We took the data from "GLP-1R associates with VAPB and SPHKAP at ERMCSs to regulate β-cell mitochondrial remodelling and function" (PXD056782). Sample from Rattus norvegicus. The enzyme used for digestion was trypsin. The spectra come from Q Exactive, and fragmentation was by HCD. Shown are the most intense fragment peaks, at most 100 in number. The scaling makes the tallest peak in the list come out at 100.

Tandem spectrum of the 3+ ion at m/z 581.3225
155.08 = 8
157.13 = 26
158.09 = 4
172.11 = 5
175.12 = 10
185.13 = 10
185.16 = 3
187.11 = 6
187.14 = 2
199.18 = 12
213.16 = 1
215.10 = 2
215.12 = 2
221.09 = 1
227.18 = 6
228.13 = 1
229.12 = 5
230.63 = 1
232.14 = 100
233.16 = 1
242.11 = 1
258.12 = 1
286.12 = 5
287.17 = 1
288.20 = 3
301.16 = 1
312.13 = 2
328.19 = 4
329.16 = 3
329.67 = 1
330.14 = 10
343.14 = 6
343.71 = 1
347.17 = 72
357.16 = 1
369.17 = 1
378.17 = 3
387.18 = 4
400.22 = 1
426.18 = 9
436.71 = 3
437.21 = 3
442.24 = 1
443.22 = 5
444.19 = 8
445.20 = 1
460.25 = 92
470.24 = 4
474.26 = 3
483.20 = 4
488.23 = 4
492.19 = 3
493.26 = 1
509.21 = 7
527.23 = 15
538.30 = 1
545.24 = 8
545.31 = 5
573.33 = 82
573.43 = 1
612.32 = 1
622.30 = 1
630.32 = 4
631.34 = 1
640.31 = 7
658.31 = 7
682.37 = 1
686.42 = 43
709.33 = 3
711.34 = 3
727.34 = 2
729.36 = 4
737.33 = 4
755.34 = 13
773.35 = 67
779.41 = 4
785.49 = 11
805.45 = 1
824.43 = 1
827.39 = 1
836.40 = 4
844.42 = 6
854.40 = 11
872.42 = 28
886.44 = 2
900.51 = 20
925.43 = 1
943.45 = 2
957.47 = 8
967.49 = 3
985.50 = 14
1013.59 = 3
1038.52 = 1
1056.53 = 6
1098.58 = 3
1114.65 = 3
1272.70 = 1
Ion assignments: y(1) = 175.12; y(2) = 232.14; y(3) = 347.17; y(4) = 460.25; y(4) 2+ = 230.63; y(5) = 573.33; y(5) 2+ = 287.17; y(6) = 686.42; y(6) 2+ = 343.71; y(7) = 785.49; y(8) = 900.51; y(9) = 1013.59; y(10) = 1114.65; y(12) = 1272.70; y(15) 2+ = 779.41; b(2) = 185.13; b(8) = 729.36; b(10) = 957.47; b(11) = 1056.53; y(1)-NH3 = 158.09; y(2)-NH3 = 215.12; y(3)-H2O = 329.16; y(4)-H2O = 442.24; y(4)-NH3 = 443.22; b(8)-H2O = 711.34; b(9)-H2O = 824.43; b(11)-H2O = 1038.52; a(2) = 157.13; int(PG) = 155.08; int(VI-CO) = 185.16; int(IL-CO) = 199.18; int(VI) = 213.16; int(IL) = 227.18; int(ID) = 229.12; int(PGM) = 286.12; int(IDV) = 328.19; int(PGMG) = 343.14; int(PGMGTT) = 545.24
ID: ALPGMGTTIDVILIN[+0.9840]GR (confident, 99%)
Formula: C76H132N20O24S | Monoisotopic mass: 1740.9444 Da | Precursor error: +0.7 ppm | Bond coverage: 12 of 16 | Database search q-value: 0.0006